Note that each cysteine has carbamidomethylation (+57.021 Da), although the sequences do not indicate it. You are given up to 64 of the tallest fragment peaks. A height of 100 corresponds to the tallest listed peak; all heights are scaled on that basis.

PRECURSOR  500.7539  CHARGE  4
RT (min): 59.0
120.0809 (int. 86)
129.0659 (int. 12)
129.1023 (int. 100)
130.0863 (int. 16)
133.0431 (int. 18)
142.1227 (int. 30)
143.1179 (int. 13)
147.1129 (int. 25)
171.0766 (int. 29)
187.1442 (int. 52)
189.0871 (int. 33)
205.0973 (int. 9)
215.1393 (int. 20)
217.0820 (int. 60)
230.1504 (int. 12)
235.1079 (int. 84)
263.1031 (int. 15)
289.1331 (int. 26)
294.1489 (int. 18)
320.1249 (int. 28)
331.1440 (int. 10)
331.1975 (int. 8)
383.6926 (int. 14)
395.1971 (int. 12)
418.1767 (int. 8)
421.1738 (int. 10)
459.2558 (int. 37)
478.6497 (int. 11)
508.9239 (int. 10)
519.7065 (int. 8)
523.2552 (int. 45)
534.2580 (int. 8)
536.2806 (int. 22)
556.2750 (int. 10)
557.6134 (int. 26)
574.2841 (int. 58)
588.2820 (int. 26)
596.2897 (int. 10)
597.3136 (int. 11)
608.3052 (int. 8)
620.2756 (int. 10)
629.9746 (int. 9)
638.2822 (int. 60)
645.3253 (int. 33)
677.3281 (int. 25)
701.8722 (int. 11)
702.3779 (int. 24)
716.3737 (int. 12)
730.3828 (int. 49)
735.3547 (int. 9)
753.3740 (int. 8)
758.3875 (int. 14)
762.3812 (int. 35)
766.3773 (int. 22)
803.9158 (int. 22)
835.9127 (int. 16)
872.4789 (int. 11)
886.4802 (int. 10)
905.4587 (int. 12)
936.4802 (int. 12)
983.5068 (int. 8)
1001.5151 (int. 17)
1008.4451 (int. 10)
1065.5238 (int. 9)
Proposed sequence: ITDFGLCKEGIKDGATM[Oxidation]K
Certainty: confident, 99%
Molecular formula: C85H142N22O29S2 | Monoisotopic mass: 1998.9754 Da | Explained intensity: 62% | Bond coverage: 14 of 17 | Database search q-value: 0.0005 | Taxon: Homo sapiens | Precursor neutral mass: 1998.986 Da | Stretches of unproven order: I1-T2, G10-I11, G14-A15
Annotated peaks:
120.0809 → immonium F
129.1023 → y1-H2O
130.0863 → y1-NH3
133.0431 → immonium C(cam)
147.1129 → y1
187.1442 → a2
215.1393 → b2
230.1504 → y2-CH4SO
294.1489 → y2
320.1249 → internal DFG
331.1440 → internal GLC
331.1975 → y3-CH4SO
383.6926 → y7^2
395.1971 → y3
418.1767 → internal CKE
421.1738 → internal TDFG
459.2558 → y5-CH4SO
523.2552 → y5
534.2580 → b5
557.6134 → y15^3
574.2841 → y6-CH4SO
597.3136 → y11^2
620.2756 → y6-H2O
638.2822 → y6
677.3281 → y12^2
702.3779 → y7-CH4SO
730.3828 → y14-CH4SO^2
753.3740 → y14-H2O^2
762.3812 → y14^2
766.3773 → y7
803.9158 → y15-CH4SO^2
835.9127 → y15^2
872.4789 → y9-CH4SO
936.4802 → y9
1065.5238 → y10

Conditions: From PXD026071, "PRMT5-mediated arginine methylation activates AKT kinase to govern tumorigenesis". Biological source: Homo sapiens. Peptides were produced with trypsin as the protease. How were the spectra acquired? On Orbitrap Fusion Lumos, using HCD.